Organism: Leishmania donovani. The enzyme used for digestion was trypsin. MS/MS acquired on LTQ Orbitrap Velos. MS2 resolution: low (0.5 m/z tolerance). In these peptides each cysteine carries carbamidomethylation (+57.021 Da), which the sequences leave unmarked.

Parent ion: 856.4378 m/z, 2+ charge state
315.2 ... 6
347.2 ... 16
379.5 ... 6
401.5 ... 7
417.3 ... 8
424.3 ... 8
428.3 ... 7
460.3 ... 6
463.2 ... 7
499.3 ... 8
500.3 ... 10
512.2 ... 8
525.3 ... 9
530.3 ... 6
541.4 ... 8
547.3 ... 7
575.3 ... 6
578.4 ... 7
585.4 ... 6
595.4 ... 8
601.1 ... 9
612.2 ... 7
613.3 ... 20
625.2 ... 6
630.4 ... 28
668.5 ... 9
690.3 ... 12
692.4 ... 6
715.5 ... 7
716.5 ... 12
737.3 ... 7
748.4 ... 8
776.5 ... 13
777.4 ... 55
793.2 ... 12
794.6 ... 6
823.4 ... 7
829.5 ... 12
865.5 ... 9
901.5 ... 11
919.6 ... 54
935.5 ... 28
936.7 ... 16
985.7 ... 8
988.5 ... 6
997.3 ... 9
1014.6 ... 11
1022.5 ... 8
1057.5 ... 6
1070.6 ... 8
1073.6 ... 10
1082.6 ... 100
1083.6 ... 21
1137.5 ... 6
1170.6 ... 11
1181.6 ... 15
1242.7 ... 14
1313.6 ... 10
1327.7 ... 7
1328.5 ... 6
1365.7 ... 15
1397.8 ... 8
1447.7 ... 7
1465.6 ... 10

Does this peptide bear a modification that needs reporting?
Nope.

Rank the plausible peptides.
1. AMITNVYAASDDIVTK | confident

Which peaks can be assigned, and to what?
1082.6 y10, 777.4 y7, 919.6 y9, 630.4 b6, 935.5 b9, 1083.6 y10 13C, 613.3 b6-NH3, 347.2 y3, 936.7 b9 13C, 1181.6 y11, 1365.7 b13, 776.5 b7-NH3, 690.3 y6, 901.5 y9-H2O, 417.3 b4, 1022.5 b10, 1447.7 b14-NH3, 575.3 y5, 1137.5 b11